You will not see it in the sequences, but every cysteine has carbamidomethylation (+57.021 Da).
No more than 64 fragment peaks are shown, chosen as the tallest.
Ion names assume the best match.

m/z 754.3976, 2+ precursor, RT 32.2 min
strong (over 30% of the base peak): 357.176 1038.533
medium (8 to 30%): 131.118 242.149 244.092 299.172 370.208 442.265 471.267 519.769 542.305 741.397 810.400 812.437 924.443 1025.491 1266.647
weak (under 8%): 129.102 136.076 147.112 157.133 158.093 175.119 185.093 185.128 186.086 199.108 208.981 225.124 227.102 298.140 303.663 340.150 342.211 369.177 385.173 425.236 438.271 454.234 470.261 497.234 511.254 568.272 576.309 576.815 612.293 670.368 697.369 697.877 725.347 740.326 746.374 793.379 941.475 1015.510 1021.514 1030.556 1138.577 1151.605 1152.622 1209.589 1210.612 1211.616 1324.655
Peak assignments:
y11: 1038.533
b3: 357.176
b2: 242.149
y5: 471.267
y13: 1266.647
y9: 812.437
y8: 741.397
y11 2+: 519.769
internal QD: 244.092
a4: 442.265
y6: 542.305
y10-NH3: 924.443
b3-NH3: 340.150
y7: 670.368
y12: 1151.605
y10: 941.475
y1: 175.119
internal PE: 227.102
b2-NH3: 225.124
b4: 470.261
y5-NH3: 454.234
internal PEA: 298.140
y11-NH3 2+: 511.254
internal PEAAQA: 568.272
y1-NH3: 158.093
internal PEAAQ: 497.234
internal PEAA: 369.177
y11-NH3: 1021.514
y12 2+ isotope: 576.815
y12 2+: 576.309
internal PE-CO: 199.108
Hits:
- LQDLPEAAQAPGAAR | 0.99
PTMs: none
Chemical formula: C64H106N20O22
Theoretical neutral mass: 1506.7791 Da
Error: +1.1 ppm
Matched intensity: 74%
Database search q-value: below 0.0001
Precursor neutral mass: 1506.781 Da
Order not fixed by the main ion series: L1-Q2, P11-A14
Apparently also in the isolation window: ALNAITNPTTNSYK, charge 2, m/z 754.39; its peaks: y1 147.112, b2 185.128, b3 299.172, b4 370.208, y7 810.400, y9 1025.491, y10 1138.577

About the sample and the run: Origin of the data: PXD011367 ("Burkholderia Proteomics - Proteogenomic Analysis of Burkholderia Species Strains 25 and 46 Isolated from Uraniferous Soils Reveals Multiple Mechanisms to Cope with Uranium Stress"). Sample: Burkholderia sp. H5.7(2011). Sample details: strain: SRS-46; genome: SAMN08567954; material: cells; treatment: uranyl nitrate; dose: 1000 µM uranium; time: 1 day; medium: 4 M medium with 0.04% yeast extract. Digestion of the proteins employed trypsin. These spectra were measured on Q Exactive.